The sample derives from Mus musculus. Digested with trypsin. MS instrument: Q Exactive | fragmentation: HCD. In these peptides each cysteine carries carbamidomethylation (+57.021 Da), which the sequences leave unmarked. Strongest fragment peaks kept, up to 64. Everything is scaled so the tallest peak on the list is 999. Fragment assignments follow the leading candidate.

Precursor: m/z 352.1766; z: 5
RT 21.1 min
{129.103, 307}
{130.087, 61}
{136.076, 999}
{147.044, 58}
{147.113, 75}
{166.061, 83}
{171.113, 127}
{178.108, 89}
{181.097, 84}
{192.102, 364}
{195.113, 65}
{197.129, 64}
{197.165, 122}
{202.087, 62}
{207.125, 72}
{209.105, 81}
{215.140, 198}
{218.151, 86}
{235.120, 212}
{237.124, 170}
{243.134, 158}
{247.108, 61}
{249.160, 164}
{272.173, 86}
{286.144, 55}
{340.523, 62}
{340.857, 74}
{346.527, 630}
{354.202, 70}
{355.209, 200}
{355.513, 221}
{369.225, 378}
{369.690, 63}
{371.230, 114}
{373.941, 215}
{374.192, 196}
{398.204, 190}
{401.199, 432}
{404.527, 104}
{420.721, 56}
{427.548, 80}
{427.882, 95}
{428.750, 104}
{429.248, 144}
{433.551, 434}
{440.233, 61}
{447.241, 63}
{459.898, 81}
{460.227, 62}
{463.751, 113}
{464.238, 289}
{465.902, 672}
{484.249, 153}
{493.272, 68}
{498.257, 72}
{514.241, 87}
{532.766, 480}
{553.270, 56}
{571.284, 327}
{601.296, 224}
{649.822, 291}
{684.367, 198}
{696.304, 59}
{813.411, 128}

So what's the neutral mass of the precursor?
Computed: 1755.847 Da. Method: (m/z − 1.00728) × 5.

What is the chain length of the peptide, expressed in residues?
The peptide has 15 residues.

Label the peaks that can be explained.
imm Y 136.08, int PP 195.11, int PH-CO 207.13, int PH 235.12, a2 237.12, b2-H2O 247.11, y2 272.17, y9^3+ 355.51, y3 369.23, y10^3+ 401.20, y7^2+ 420.72, y11^3+ 433.55, y8^2+ 464.24, y12^3+ 465.90, y13^3+ 498.26, y9^2+ 532.77, y10^2+ 601.30, y11^2+ 649.82

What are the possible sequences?
YTPPPHHSGREEPRP
Certainty: firm, 99%